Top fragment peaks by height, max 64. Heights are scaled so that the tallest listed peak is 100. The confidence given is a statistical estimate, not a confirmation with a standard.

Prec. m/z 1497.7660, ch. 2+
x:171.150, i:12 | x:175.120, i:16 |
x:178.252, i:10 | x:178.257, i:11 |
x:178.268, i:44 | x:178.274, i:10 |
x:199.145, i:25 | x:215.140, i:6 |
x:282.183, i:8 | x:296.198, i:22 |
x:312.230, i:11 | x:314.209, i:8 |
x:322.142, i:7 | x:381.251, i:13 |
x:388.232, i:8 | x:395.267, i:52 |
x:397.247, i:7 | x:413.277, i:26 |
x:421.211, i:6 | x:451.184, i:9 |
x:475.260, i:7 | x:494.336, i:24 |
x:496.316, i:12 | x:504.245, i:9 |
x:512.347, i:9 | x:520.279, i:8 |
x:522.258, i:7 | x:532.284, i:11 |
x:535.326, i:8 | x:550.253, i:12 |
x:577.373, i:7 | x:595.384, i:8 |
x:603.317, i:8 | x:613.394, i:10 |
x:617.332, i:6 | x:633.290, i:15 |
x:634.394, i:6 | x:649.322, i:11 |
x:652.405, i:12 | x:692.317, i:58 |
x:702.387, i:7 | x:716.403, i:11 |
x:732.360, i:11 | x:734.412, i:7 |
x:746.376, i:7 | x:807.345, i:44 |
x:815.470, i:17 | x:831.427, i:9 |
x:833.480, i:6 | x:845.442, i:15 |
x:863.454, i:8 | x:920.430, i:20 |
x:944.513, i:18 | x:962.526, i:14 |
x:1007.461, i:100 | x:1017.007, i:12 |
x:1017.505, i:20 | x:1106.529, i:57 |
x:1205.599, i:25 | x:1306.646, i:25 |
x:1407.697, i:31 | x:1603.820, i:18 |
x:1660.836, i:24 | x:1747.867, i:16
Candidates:
#1 VVLTVTGYEPSTSGPVTTVVSLDC(+57.02)GSNVR, very high
PTMs: carbamidomethylation on C24 | Formula: C128H212N34O46S | Theoretical neutral mass: 2993.5016 Da | Share of listed intensity explained: 73%
Identified fragments:
  171.150 a2+
  175.120 y1+
  199.145 b2+
  215.140 int. LT
  296.198 int. VLT-H2O
  312.230 b3+
  314.209 int. VLT
  322.142 int. TGY
  388.232 y3+
  395.267 b4-H2O+
  413.277 b4+
  421.211 int. VTGY
  451.184 int. TGYE
  475.260 y4+
  494.336 b5-H2O+
  512.347 b5+
  532.284 y5+
  595.384 b6-H2O+
  613.394 b6+
  652.405 b7-H2O+
  692.317 y6+
  807.345 y7+
  815.470 b8-H2O+
  833.480 b8+
  920.430 y8+
  944.513 b9-H2O+
  962.526 b9+
  1007.461 y9+
  1017.007 y20++
  1017.505 y20++ iso1
  1106.529 y10+
  1205.599 y11+
  1306.646 y12+
  1407.697 y13+
  1603.820 y15+
  1660.836 y16+
  1747.867 y17+

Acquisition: Sample species: Rhizobium etli CFN 42. Sample details: strain: CFN42; material: bacteroids from root nodules; setting: symbiosis with Phaseolus vulgaris; time: 18 days post-inoculation. Protein digestion was performed with trypsin. Fragmentation by HCD; spectra measured on LTQ.